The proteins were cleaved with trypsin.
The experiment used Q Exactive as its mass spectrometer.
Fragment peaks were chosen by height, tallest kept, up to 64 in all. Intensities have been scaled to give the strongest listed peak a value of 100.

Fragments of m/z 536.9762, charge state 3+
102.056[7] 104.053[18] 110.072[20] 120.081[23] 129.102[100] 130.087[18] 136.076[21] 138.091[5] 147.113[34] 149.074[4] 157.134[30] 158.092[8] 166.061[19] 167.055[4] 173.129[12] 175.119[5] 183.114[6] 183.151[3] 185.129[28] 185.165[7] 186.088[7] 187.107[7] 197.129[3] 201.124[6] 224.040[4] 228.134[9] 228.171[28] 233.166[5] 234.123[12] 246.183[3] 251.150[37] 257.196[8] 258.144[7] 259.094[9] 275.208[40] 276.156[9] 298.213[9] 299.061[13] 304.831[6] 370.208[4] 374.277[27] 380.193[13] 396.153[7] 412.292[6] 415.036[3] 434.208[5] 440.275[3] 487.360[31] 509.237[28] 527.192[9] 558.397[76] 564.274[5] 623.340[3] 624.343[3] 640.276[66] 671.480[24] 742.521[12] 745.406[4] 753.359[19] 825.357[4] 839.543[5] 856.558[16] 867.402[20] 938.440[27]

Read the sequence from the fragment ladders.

The precursor sits at m/z 536.9762 with charge 3+, so the neutral mass is 1607.907 Da.

y-ion series, C-terminus onward, starting at 19.018 (water plus a proton):
y1 147.113: +128.095 = K
y2 275.208: +128.095 = K
y3 374.277: +99.069 = V
y4 487.360: +113.083 = L/I
y5 558.397: +71.037 = A
y6 671.480: +113.083 = L/I
y7 742.521: +71.041 = A
y8 856.558: +114.037 = N
Last y ion to whole peptide (MH+): 752.36 = residues not identified by this step

Starting from a proton (1.007), the b series reads from the N-terminus:
b2 251.150: +250.143 = a gap that could be H + L/I
b3 380.193: +129.043 = E
b4 509.237: +129.044 = E
b5 640.276: +131.039 = M
b6 753.359: +113.083 = L/I
b7 867.402: +114.043 = N
b8 938.440: +71.038 = A

Partial sequence: <gap 250.143>EEMLNALALVKK. Each L may be isoleucine.

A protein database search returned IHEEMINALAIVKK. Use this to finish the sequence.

IH accounts for the 250.143 gap (calc. 250.143).
The whole peptide comes to 1607.907 Da, against 1607.907 measured.

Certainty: 99%
Matched peaks:
  129.102 y_1-H2O
  558.397 y_5
  640.276 b_5
  275.208 y_2
  251.150 b_2
  147.113 y_1
  487.360 y_4
  157.134 internal AL-CO
  228.171 internal VK
  509.237 b_4
  185.129 internal AL
  374.277 y_3
  938.440 b_8
  671.480 y_6
  110.072 immonium H
  867.402 b_7
  753.359 b_6
  104.053 immonium M
  130.087 y_1-NH3
  856.558 y_8
  380.193 b_3
  742.521 y_7
  259.094 internal EE
  527.192 internal HEEM
  228.134 internal IN
  298.213 internal LAI
  158.092 internal NA-CO
  257.196 y_2-H2O
  102.056 immonium E
  396.153 internal HEE
  186.088 internal NA
  412.292 internal AIVK
  839.543 y_8-NH3
  434.208 b_7²⁺
  370.208 internal NALA